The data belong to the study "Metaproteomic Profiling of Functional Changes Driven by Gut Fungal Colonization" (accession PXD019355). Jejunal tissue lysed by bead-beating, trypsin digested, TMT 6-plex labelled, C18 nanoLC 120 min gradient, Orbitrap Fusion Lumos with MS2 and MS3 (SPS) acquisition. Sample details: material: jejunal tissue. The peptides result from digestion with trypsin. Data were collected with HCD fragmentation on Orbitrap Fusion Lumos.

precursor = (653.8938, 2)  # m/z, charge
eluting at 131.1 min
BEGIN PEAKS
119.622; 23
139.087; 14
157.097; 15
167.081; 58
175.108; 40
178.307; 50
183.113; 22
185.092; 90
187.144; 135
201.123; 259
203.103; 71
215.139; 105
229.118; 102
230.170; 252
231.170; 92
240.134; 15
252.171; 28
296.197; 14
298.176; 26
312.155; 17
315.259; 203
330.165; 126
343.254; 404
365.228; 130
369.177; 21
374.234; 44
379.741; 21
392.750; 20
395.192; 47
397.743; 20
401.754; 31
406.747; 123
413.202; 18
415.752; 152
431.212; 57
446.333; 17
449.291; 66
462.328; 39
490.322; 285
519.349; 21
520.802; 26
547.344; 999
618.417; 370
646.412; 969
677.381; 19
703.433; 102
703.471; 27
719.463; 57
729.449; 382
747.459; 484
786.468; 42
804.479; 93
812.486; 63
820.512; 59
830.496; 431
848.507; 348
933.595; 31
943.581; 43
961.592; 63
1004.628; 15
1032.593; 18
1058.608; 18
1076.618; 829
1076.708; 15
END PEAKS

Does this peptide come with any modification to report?
Yes, the peptide carries a TMT 6/10/11-plex tag on the N-terminus.

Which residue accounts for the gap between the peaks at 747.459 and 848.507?
A difference of 101.048 is observed; it matches threonine (T), residue mass 101.048.

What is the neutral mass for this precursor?
1305.773 Da, the result of (m/z minus 1.00728) times 2.

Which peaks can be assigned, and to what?
y2 at 231.170, b1 at 343.254, b2 at 490.322, b3 at 547.344, b4 at 646.412, b5 at 747.459, b6 at 848.507, b7 at 961.592, b8 at 1076.618, b5-18 at 729.449, b6-18 at 830.496, b7-18 at 943.581, b8-18 at 1058.608, a1 at 315.259, a2 at 462.328, a3 at 519.349, a4 at 618.417, a5 at 719.463, a6 at 820.512, a7 at 933.595, int GV at 157.097, int TT-28 at 175.108, int VT-18 at 183.113, int TT-18 at 185.092, int TL-28 at 187.144, int VT at 201.123, int TT at 203.103, int TL at 215.139, int LD at 229.118, int TLD-18 at 312.155, int TLD at 330.165, int TTLD at 431.212, cleaved tag at 230.170

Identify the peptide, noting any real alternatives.
(+229.16)-IFGVTTLDIV
Posterior probability: 0.99
Alternative assignments: none

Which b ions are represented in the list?
b1, b2, b3, b4, b5, b6, b7 and b8.

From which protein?
Malate dehydrogenase, mitochondrial (Mdh2, P08249), residues 166 to 175.

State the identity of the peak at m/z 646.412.
mz=646.412; ion=b4; description=the first 4 residues (IFGV), charge 1+

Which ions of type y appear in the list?
y2.